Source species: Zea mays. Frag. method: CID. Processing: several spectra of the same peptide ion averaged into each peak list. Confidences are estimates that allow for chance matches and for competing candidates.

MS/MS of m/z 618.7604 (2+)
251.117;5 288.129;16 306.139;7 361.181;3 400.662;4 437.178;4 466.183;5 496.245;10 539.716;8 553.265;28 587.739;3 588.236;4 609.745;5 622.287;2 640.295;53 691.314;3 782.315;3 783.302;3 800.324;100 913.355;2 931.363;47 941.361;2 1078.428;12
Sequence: GTFMC[Carbamidomethyl]SGGYTR
ID confidence: near certain
PTMs: carbamidomethylation on C5
Molecular formula: C51H77N15O17S2
Theoretical neutral mass: 1235.5063 Da
Fragment ions: {"b3-H2O": 288.129, "b3": 306.139, "y7(2+)": 400.662, "b4": 437.178, "y8(2+)": 466.183, "y4": 496.245, "y9(2+)": 539.716, "y5": 553.265, "p-H2O(2+)": 609.745, "y6-H2O": 622.287, "y6": 640.295, "y7-H2O": 782.315, "y7-NH3": 783.302, "y7": 800.324, "y8-H2O": 913.355, "y8": 931.363, "y9": 1078.428}